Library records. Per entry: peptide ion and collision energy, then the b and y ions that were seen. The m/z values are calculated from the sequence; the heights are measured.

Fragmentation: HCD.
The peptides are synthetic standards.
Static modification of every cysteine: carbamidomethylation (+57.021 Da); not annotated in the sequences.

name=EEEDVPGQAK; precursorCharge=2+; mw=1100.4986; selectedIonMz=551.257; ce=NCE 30
M/Z,relative abundance %,ion
147.113,2,y1
218.150,3,y2
250.645,4,y5 2+
259.092,8,b2
346.208,2,y3
403.230,6,y4
500.283,100,y5
503.162,4,b4
599.351,10,y6
714.378,17,y7
843.421,18,y8

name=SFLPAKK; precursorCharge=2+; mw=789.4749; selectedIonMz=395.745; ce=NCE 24
M/Z,relative abundance %,ion
147.113,3,y1
222.152,2,y4 2+
235.108,70,b2
275.208,6,y2
278.694,9,y5 2+
346.245,3,y3
348.192,8,b3
352.229,3,y6 2+
443.298,100,y4
556.382,60,y5
703.450,2,y6

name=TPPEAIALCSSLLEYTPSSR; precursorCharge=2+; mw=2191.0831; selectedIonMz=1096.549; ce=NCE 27
M/Z,relative abundance %,ion
175.119,6,y1
199.108,27,b2
425.203,13,b4
446.236,77,y4
496.240,33,b5
547.283,48,y5
609.324,56,b6
680.361,43,b7
710.347,37,y6
793.445,42,b8
839.389,29,y7
952.473,26,y8
953.476,20,b9
997.499,40,y18 2+
1040.508,10,b10
1046.025,100,y19 2+
1127.540,8,b11
1152.589,21,y10
1239.622,45,y11
1240.624,25,b12
1353.708,13,b13
1399.652,78,y12
1482.751,11,b14
1512.736,55,y13
1583.773,79,y14
1645.814,9,b15
1696.857,26,y15
1746.862,9,b16
1767.895,8,y16
1993.990,34,y18

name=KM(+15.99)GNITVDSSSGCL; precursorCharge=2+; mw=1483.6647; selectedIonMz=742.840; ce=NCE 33
M/Z,relative abundance %,ion
132.102,11,y1
276.138,8,b2
292.133,100,y2
333.159,2,b3
349.154,20,y3
380.705,3,b7 2+
436.186,12,y4
438.218,14,b8 2+
447.202,6,b4
481.734,7,b9 2+
523.218,8,y5
525.250,2,b10 2+
560.286,37,b5
610.250,6,y6
661.334,24,b6
725.277,2,y7
760.402,35,b7
824.345,2,y8
875.429,20,b8
925.393,2,y9
962.461,10,b9
1049.493,7,b10
1136.525,4,b11
1193.547,8,b12

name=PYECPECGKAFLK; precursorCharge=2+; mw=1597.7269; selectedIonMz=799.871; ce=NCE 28
M/Z,relative abundance %,ion
147.113,12,y1
260.197,16,y2
261.123,40,b2
390.166,55,b3
407.265,11,y3
478.302,12,y4
525.276,9,y9 2+
550.197,50,b4
596.742,5,b10 2+
605.291,22,y10 2+
606.397,2,y5
647.249,1,b5
663.419,9,y6
669.813,33,y11 2+
726.818,5,b12 2+
751.344,36,y12 2+
776.292,8,b6
823.449,14,y7
936.323,5,b7
952.492,5,y8
993.344,3,b8
1049.545,100,y9
1121.439,6,b9
1192.476,11,b10
1209.575,49,y10
1338.618,39,y11
1452.629,7,b12
1501.681,9,y12

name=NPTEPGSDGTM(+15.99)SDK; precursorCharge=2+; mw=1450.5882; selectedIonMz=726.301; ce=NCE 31
M/Z,relative abundance %,ion
212.103,87,b2
313.151,33,b3
442.193,18,b4
496.207,3,y4
505.708,30,y10 2+
570.230,45,y11 2+
620.754,19,y12 2+
654.276,7,y6
669.280,22,y13 2+
769.303,4,y7
913.357,6,y9
1010.410,100,y10
1139.452,100,y11
1240.500,13,y12

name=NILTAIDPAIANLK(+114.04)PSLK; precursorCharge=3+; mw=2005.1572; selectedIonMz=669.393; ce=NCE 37
M/Z,relative abundance %,ion
147.113,6,y1
228.134,53,b2
260.197,6,y2
341.218,17,b3
347.229,7,y3
400.255,1,y6 2+
442.266,4,b4
444.282,100,y4
513.303,4,b5
549.338,2,y9 2+
626.387,3,b6
633.382,15,y11 2+
686.420,29,y5
690.896,1,y12 2+
741.414,4,b7
747.438,3,y13 2+
799.504,12,y6
838.467,2,b8
909.504,2,b9
913.547,22,y7
984.584,41,y8
1097.668,13,y9
1168.705,6,y10
1265.758,23,y11
1380.785,8,y12
1493.869,1,y13

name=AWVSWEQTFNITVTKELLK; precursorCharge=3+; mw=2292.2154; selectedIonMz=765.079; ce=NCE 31
M/Z,relative abundance %,ion
147.113,15,y1
258.124,100,b2
260.197,14,y2
357.192,10,b3
373.281,4,y3
444.224,4,b4
466.295,2,y8 2+
502.324,3,y4
630.303,2,b5
630.419,4,y5
653.392,2,y11 2+
703.916,4,y12 2+
731.466,11,y6
767.946,9,y13 2+
830.535,5,y7
832.467,16,y14 2+
925.507,13,y15 2+
931.582,20,y8
969.023,31,y16 2+
1018.557,24,y17 2+
1044.666,5,y9
1158.709,12,y10
1305.778,10,y11
1406.825,8,y12
1534.884,2,y13
1663.927,2,y14

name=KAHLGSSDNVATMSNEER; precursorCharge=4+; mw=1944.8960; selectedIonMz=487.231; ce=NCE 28
M/Z,relative abundance %,ion
175.119,8,y1
254.156,2,b5 2+
304.162,13,y2
317.643,2,y5 2+
337.198,6,b3
341.188,2,b7 2+
383.163,4,y6 2+
394.535,3,b12 3+
398.701,13,b8 2+
433.204,13,y3
450.282,3,b4
455.723,100,b9 2+
505.257,48,b10 2+
540.775,19,b11 2+
547.247,21,y4
548.255,5,b16 3+
591.299,14,b12 2+
634.279,74,y5
656.819,2,b13 2+
765.320,31,y6
796.395,7,b8
866.367,53,y7
910.438,22,b9
937.404,9,y8
1009.506,3,b10

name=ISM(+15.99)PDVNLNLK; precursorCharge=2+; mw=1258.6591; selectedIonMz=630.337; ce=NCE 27
M/Z,relative abundance %,ion
147.113,2,y1
201.123,3,b2
260.197,2,y2
348.159,5,b3
374.240,3,y3
456.761,8,y8 2+
487.324,2,y4
530.279,26,y9 2+
573.795,5,y10 2+
601.367,5,y5
700.435,5,y6
815.462,4,y7
912.515,100,y8
1059.550,4,y9
1146.582,4,y10